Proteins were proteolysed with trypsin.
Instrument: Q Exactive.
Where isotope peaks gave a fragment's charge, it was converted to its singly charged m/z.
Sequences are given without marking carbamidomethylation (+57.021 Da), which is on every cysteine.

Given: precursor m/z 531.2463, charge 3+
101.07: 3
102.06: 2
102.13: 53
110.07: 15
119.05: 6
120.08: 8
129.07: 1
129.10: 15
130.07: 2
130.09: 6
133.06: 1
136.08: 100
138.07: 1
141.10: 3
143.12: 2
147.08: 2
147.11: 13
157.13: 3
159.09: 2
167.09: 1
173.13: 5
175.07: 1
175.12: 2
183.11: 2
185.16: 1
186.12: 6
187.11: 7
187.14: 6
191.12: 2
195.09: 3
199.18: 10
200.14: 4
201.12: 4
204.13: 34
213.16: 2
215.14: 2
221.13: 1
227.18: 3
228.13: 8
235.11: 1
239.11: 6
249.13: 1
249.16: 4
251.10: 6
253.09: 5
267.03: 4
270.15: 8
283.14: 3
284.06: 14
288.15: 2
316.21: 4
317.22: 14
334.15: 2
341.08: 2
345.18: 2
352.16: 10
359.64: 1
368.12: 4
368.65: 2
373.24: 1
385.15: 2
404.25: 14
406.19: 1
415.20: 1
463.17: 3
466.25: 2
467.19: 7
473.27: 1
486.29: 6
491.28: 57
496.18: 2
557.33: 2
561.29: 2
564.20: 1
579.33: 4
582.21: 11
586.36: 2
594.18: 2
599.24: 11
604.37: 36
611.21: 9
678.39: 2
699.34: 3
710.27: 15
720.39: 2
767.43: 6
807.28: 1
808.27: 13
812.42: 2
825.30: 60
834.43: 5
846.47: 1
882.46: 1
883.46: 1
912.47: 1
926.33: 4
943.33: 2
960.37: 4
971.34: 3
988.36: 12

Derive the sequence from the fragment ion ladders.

The precursor's neutral mass is 1590.717 Da, given m/z 531.2463 and charge 3+.

y ladder (C-terminus first), start = water + proton (19.018):
y1 147.11: +128.09 = K
y2 204.13: +57.02 = G
y3 317.22: +113.09 = L/I
y4 404.25: +87.03 = S
y5 491.28: +87.03 = S
y6 604.37: +113.09 = L/I
y7 767.43: +163.06 = Y
y8 882.46: +115.03 = D
MH+ - last y ion: 709.26 = a stretch that the mass alone does not identify

b series, read from the N-terminus, beginning at a proton (1.007):
b ion 352.16: +351.15 = a stretch that the mass alone does not identify
b ion 467.19: +115.03 = D
b ion 582.21: +115.02 = D
b ion 710.27: +128.06 = Q
b ion 825.30: +115.03 = D
b ion 988.36: +163.06 = Y

The steps fix <351.15>DDQDYLSSLGK, where a mass stands for residues that they leave open. Leu and Ile weigh the same, so both are written L.

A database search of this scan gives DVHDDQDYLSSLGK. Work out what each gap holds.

Gap 351.15 -> DVH (351.154)
The peptide's calculated mass is 1590.716 Da.

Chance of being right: 0.99
Ion assignments:
101.07 imm. Q
110.07 imm. H
129.10 y1-H2O+
130.09 y1-NH3+
136.08 imm. Y
147.08 internal-SS-CO
147.11 y1+
173.13 internal-LS-CO
175.07 internal-SS
183.11 internal-LS-H2O
186.12 y2-H2O+
187.11 a2+
201.12 internal-LS
204.13 y2+
253.09 internal-HD
270.15 internal-LSS-H2O
288.15 internal-LSS
317.22 y3+
334.15 b3-H2O+
345.18 internal-SSLG
352.16 b3+
368.12 internal-HDD
404.25 y4+
467.19 b4+
473.27 y5-H2O+
491.28 y5+
496.18 internal-HDDQ
564.20 b5-H2O+
582.21 b5+
586.36 y6-H2O+
604.37 y6+
710.27 b6+
767.43 y7+
808.27 b7-NH3+
825.30 b7+
882.46 y8+
883.46 y8+ M+1
960.37 a8+
971.34 b8-NH3+
988.36 b8+